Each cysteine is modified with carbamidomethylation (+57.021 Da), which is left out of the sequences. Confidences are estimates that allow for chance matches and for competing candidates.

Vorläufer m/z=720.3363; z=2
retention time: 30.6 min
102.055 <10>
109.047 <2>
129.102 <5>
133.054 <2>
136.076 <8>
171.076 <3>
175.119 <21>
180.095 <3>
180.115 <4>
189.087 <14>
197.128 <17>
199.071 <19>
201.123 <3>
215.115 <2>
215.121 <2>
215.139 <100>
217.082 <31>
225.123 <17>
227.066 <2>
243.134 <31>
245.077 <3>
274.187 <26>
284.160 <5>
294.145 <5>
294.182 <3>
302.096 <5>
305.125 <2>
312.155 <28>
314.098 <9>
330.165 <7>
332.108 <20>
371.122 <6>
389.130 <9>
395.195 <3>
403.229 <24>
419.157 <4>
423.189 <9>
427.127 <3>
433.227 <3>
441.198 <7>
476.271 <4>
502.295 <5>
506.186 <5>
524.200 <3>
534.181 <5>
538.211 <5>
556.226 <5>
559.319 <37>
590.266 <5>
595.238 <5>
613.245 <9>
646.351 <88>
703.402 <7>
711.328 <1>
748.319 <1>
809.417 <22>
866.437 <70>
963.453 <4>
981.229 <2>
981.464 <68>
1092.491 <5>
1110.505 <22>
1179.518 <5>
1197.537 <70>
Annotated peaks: 175.119 -> y_1, 274.187 -> y_2, 403.229 -> y_3, 502.295 -> y_4, 559.319 -> y_5, 646.351 -> y_6, 809.417 -> y_7, 866.437 -> y_8, 981.464 -> y_9, 1110.505 -> y_10, 1197.537 -> y_11, 243.134 -> b_2, 330.165 -> b_3, 963.453 -> y_9-H2O, 1092.491 -> y_10-H2O, 1179.518 -> y_11-H2O, 590.266 -> y_11-H2O²⁺, 225.123 -> b_2-H2O, 312.155 -> b_3-H2O, 441.198 -> b_4-H2O, 556.226 -> b_5-H2O, 613.245 -> b_6-H2O, 102.055 -> a_1, 215.139 -> a_2, 711.328 -> precursor-H2O²⁺, 189.087 -> int. SE-CO, 199.071 -> int. SE-H2O, 201.123 -> int. LS, 217.082 -> int. SE, 227.066 -> int. ED-H2O, 245.077 -> int. ED, 302.096 -> int. EDG, 314.098 -> int. SED-H2O, 332.108 -> int. SED, 389.130 -> int. SEDG, 136.076 -> imm. Y
Ranking:
- ELSEDGYSGVEVR: 99%
Modifications: none | Elemental formula: C60H94N16O25 | Monoisotopic mass: 1438.6576 Da | Precursor error: +0.3 ppm | Share of listed intensity explained: 87% | Bond coverage: 11 of 12 | Species: Psylliodes chrysocephalus | Stretches of unproven order: E1-L2

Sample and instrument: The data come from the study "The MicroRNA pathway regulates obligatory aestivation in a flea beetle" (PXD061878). Sample organism: Psylliodes chrysocephalus. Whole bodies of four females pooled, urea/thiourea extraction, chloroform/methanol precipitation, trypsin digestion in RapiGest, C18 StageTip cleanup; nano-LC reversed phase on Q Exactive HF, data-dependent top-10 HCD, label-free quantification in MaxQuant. Sample conditions: material: whole body, adult females (pool of 4). Protease: trypsin. Fragmentation used: HCD.